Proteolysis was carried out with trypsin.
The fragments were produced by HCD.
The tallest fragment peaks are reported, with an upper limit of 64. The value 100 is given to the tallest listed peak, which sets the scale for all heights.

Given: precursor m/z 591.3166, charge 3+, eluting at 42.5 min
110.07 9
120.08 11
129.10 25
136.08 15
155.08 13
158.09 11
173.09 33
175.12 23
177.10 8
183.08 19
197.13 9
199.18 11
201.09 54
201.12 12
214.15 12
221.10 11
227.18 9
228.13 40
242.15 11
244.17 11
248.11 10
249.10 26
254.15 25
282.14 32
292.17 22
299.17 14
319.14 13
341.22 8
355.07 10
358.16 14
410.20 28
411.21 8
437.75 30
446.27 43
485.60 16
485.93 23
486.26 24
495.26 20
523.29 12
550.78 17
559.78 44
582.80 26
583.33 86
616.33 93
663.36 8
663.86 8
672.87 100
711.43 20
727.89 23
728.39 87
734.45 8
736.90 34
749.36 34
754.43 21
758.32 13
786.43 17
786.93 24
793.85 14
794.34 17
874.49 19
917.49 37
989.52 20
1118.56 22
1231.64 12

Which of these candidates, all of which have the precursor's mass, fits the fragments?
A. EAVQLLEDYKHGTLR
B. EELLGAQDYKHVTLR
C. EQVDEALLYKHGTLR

The answer is EAVQLLEDYKHGTLR, option A. Per candidate, the matched b and y ions number 17 for A, 1 for B and 7 for C.

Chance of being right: 99%
Explained peaks: imm H 110.07; imm Y 136.08; y1-NH3+ 158.09; a2+ 173.09; y1+ 175.12; b2-H2O+ 183.08; LL-CO internal 199.18; b2+ 201.09; QL-CO internal 214.15; LL internal 227.18; VQ internal 228.13; QL internal 242.15; b3-H2O+ 282.14; y5++ 292.17; AVQ internal 299.17; VQL internal 341.22; LED internal 358.16; b4-H2O+ 410.20; y7++ 437.75; y4+ 446.27; y8-H2O++ 486.26; y8++ 495.26; b5-H2O+ 523.29; y9-H2O++ 550.78; y9++ 559.78; y5+ 583.33; y10++ 616.33; y11-H2O++ 663.86; y11++ 672.87; y6+ 711.43; y12-H2O++ 727.89; y12-NH3++ 728.39; y12++ 736.90; y13++ 786.43; y13++ isotope 786.93; y7+ 874.49; y8+ 989.52; y9+ 1118.56; y10+ 1231.64